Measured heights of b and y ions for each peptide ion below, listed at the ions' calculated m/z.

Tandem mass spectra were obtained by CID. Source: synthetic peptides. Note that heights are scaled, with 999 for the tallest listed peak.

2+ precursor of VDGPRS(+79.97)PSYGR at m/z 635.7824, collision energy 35
232.140 20 y2
395.204 40 y3
451.698 10 y7(2+)
500.224 10 y8(2+)
520.216 80 b9(2+)
525.278 20 b5
528.735 999 y9(2+)
579.289 330 y5
692.276 70 b6
746.287 20 y6
1039.424 10 b9

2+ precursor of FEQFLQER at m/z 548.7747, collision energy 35
175.119 60 y1
277.118 619 b2
304.162 220 y2
346.690 10 y5(2+)
405.177 360 b3
410.719 440 y6(2+)
432.220 569 y3
475.241 90 y7(2+)
545.304 40 y4
552.245 10 b4
665.329 260 b5
692.373 649 y5
793.388 110 b6
820.431 999 y6
922.430 40 b7
949.474 40 y7

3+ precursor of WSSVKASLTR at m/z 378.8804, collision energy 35
175.119 35 y1
195.129 23 y3(2+)
238.645 35 y4(2+)
274.119 163 b2
276.167 151 y2
338.211 81 y6(2+)
361.151 209 b3
373.695 105 b7(2+)
387.745 105 y7(2+)
389.251 209 y3
430.237 70 b8(2+)
431.261 941 y8(2+)
460.219 12 b4
474.777 999 y9(2+)
476.283 209 y4
480.761 35 b9(2+)
547.320 139 y5

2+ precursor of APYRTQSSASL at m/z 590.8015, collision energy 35
219.134 390 y2
290.171 40 y3
332.160 20 b3
359.188 50 b6(2+)
377.203 50 y4
402.704 20 b7(2+)
446.220 180 b8(2+)
464.235 220 y5
481.738 400 b9(2+)
488.262 130 b4
525.254 999 b10(2+)
555.283 230 y10(2+)
693.341 80 y7
717.368 400 b6
804.400 240 b7
849.442 70 y8
891.432 230 b8
962.469 819 b9
1012.506 90 y9
1049.501 80 b10

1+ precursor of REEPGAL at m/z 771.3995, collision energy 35
286.151 200 b2
357.213 150 y4
415.194 999 b3
486.256 20 y5
569.268 70 b5
640.305 200 b6

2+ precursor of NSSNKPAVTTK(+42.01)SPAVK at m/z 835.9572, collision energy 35
403.157 40 b4
414.271 100 y4
486.790 10 y9(2+)
501.303 50 y5
522.308 10 y10(2+)
531.252 50 b5
570.835 30 y11(2+)
628.305 40 b6
629.325 20 b12(2+)
634.882 40 y12(2+)
671.409 60 y6
677.852 40 b13(2+)
691.904 20 y13(2+)
699.342 50 b7
713.370 70 b14(2+)
735.420 40 y14(2+)
762.904 30 b15(2+)
772.456 270 y7
778.936 90 y15(2+)
798.410 90 b8
873.504 160 y8
899.458 10 b9
972.572 50 y9
1043.609 50 y10
1140.662 999 y11
1170.611 30 b11
1257.643 70 b12
1268.757 70 y12
1382.800 20 y13
1425.733 30 b14
1524.802 10 b15

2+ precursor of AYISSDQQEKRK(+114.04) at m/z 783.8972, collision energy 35
235.108 100 b2
261.156 60 y1
348.192 80 b3
417.257 370 y2
435.224 90 b4
465.759 130 y6(2+)
522.256 20 b5
523.273 80 y7(2+)
545.352 709 y3
566.789 210 y8(2+)
575.772 10 b10(2+)
610.305 879 y9(2+)
637.283 120 b6
653.823 200 b11(2+)
666.847 999 y10(2+)
674.394 280 y4
748.379 230 y11(2+)
765.341 140 b7
802.453 210 y5
893.400 40 b8
930.512 789 y6
1022.443 150 b9
1045.538 270 y7
1132.571 250 y8
1150.537 40 b10
1219.603 549 y9
1306.639 100 b11
1332.687 70 y10

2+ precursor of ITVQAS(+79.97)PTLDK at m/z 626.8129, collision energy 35
215.139 190 b2
262.140 180 y2
314.207 40 b3
370.665 20 y6(2+)
375.224 60 y3
442.266 140 b4
470.213 220 y8(2+)
476.271 20 y4
513.303 110 b5
519.747 999 y9(2+)
570.271 220 y10(2+)
573.324 410 y5
680.302 70 b6
740.323 440 y6
777.354 10 b7
811.360 500 y7
878.402 10 b8
939.418 50 y8
991.486 30 b9
1038.487 400 y9
1106.513 110 b10
1139.534 10 y10

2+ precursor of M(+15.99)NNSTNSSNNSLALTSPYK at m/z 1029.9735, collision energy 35
310.176 13 y2
376.129 79 b3
407.229 368 y3
463.161 79 b4
494.261 683 y4
547.298 26 y10(2+)
564.208 26 b5
595.309 683 y5
647.836 13 y12(2+)
678.251 184 b6
708.393 920 y6
748.373 105 y14(2+)
765.283 118 b7
779.430 999 y7
798.897 53 y15(2+)
842.413 39 y16(2+)
852.315 53 b8
892.514 342 y8
899.434 145 y17(2+)
966.358 289 b9
979.546 355 y9
1080.401 131 b10
1093.589 394 y10
1167.433 79 b11
1207.632 355 y11
1280.517 158 b12
1294.664 592 y12
1351.554 171 b13
1381.696 697 y13
1464.638 342 b14
1495.739 500 y14
1565.686 329 b15
1596.786 315 y15
1652.718 223 b16
1683.818 500 y16
1797.861 118 y17
1912.834 53 b18

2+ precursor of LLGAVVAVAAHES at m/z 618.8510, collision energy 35
227.175 60 b2
235.092 60 y2
284.197 80 b3
342.669 20 y7(2+)
355.234 220 b4
372.151 300 y3
441.738 40 y9(2+)
443.188 559 y4
454.302 609 b5
501.808 170 b11(2+)
505.767 110 y11(2+)
514.226 689 y5
553.371 619 b6
562.309 170 y12(2+)
566.330 739 b12(2+)
613.294 100 y6
624.408 70 b7
684.331 679 y7
723.476 549 b8
783.400 999 y8
794.513 480 b9
865.551 400 b10
882.468 420 y9
953.505 20 y10
1002.609 300 b11
1010.527 579 y11
1123.611 20 y12

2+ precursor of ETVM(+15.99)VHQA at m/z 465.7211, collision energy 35
218.114 60 y2
231.098 30 b2
301.142 90 y5(2+)
330.166 20 b3
350.676 210 y6(2+)
355.172 999 y3
357.168 30 b6(2+)
401.200 20 y7(2+)
421.197 320 b7(2+)
454.241 949 y4
477.201 50 b4
576.270 30 b5
601.276 509 y5
700.345 150 y6
713.329 60 b6
841.387 30 b7

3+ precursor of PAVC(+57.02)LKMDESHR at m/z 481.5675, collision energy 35
156.593 20 y2(2+)
169.097 100 b2
175.119 90 y1
200.109 10 y3(2+)
264.630 10 y4(2+)
268.166 60 b3
312.178 30 y2
322.143 40 y5(2+)
335.191 20 b6(2+)
387.664 110 y6(2+)
399.210 80 y3
400.712 70 b7(2+)
428.196 90 b4
451.711 90 y7(2+)
458.225 180 b8(2+)
508.253 90 y8(2+)
522.746 90 b9(2+)
528.253 170 y4
541.280 80 b5
566.262 50 b10(2+)
588.268 230 y9(2+)
634.792 80 b11(2+)
637.803 999 y10(2+)
643.279 180 y5
669.375 60 b6
673.321 649 y11(2+)
774.320 140 y6
902.415 30 y7
1015.499 20 y8

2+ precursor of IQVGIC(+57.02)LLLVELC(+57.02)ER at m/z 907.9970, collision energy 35
304.162 20 y2
341.218 50 b3
398.240 40 b4
464.192 240 y3
511.324 100 b5
577.276 350 y4
652.839 10 y10(2+)
671.354 80 b6
706.319 999 y5
784.439 160 b7
787.426 350 y13(2+)
805.387 629 y6
851.455 70 y14(2+)
897.523 240 b8
918.471 549 y7
1010.607 340 b9
1031.555 350 y8
1109.675 500 b10
1144.639 170 y9
1238.718 210 b11
1304.670 549 y10
1351.802 150 b12
1417.754 60 y11
1474.776 250 y12
1511.832 30 b13
1573.844 210 y13
1640.875 20 b14

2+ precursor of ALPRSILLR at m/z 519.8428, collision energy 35
175.119 543 y1
185.128 105 b2
282.181 35 b3
288.203 70 y2
376.245 140 b7(2+)
379.256 35 y6(2+)
401.287 105 y3
427.782 911 y7(2+)
432.787 18 b8(2+)
438.282 228 b4
484.324 158 y8(2+)
514.371 193 y4
525.314 35 b5
601.403 561 y5
638.398 140 b6
751.482 456 b7
757.504 53 y6
854.557 88 y7
864.567 999 b8